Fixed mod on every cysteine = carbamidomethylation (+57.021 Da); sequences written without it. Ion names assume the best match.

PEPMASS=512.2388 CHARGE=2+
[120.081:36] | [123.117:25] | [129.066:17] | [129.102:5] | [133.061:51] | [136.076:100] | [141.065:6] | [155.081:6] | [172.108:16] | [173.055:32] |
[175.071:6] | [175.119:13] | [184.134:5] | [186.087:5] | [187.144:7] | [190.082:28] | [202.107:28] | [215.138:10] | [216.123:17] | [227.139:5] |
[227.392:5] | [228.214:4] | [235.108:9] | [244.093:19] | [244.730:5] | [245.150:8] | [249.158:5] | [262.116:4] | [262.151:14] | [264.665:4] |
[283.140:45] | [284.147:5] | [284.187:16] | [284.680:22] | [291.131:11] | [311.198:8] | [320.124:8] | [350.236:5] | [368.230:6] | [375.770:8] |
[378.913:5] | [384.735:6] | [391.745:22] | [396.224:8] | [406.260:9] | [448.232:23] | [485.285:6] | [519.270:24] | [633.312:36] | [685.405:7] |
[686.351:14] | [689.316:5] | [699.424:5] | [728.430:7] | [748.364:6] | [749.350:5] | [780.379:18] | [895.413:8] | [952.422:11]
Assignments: 175.119 [y1] | 262.151 [y2] | 448.232 [y3] | 519.270 [y4] | 633.312 [y5] | 780.379 [y6] | 895.413 [y7] | 952.422 [y8] | 129.066 [b2] | 244.093 [b3] | 320.124 [GDF internal] | 120.081 [imm(F)]
Ranking:
#1 AGDFNAWSR (90%)
PTMs: none
Cleavages seen: 8 of 8
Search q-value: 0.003
From protein: UPF0294 protein YafD (yafD, P0A8U4)
Position in protein: 188-196
Protein's organism: Escherichia coli
Termini: one end was not made by the enzyme
Order not fixed by the main ion series: none

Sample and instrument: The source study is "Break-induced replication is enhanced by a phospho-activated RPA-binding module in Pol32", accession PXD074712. The study covers Escherichia coli and Saccharomyces cerevisiae. Sample conditions: material: recombinant Trx-Pol32 RBM (aa 248-264) fusion protein expressed in E. coli; treatment: in vitro kinase reaction with TAP-tagged Rim11. Protein digestion was performed with trypsin. Run on Orbitrap Exploris 480, fragmented with HCD.